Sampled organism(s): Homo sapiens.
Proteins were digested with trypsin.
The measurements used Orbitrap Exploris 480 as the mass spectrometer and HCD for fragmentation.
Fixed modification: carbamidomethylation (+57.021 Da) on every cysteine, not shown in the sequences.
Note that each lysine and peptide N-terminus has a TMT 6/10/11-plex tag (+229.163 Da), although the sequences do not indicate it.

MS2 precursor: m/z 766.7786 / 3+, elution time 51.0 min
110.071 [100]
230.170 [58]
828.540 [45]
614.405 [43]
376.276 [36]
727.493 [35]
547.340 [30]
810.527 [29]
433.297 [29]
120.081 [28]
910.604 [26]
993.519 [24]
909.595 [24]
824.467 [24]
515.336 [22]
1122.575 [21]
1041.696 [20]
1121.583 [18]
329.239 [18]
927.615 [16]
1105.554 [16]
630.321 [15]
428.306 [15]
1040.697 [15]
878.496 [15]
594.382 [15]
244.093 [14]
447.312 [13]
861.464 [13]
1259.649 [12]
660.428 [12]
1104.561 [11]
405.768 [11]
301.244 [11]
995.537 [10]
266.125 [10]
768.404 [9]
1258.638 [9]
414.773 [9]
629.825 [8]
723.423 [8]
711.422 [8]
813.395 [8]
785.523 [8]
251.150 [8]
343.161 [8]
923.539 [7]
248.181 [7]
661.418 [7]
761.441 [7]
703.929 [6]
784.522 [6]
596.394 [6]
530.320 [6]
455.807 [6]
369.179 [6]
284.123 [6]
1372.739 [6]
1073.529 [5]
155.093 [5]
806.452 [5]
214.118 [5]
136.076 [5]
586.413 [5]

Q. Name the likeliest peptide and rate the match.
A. VVSVLTVLHQDW[+31.9898]LNGK (90%)

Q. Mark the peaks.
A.
- imm(H), 110.07
- cleaved tag, 230.17
- int. QD, 244.09
- int. LH, 251.15
- int. HQ, 266.13
- a1+, 301.24
- b1+, 329.24
- y1+, 376.28
- b2+, 428.31
- y2+, 433.30
- b3+, 515.34
- y3-NH3+, 530.32
- y3+, 547.34
- a4+, 586.41
- b4-H2O+, 596.39
- b4+, 614.41
- y8++, 629.83
- y4+, 660.43
- b5+, 727.49
- b6-H2O+, 810.53
- b6+, 828.54
- y5-NH3+, 861.46
- y5+, 878.50
- b7-H2O+, 909.60
- b7-H2O+ isotope, 910.60
- b7+, 927.62
- y6+, 993.52
- b8+, 1040.70
- y7-NH3+, 1104.56
- y7+, 1121.58
- y8+, 1258.64
- y8+ isotope, 1259.65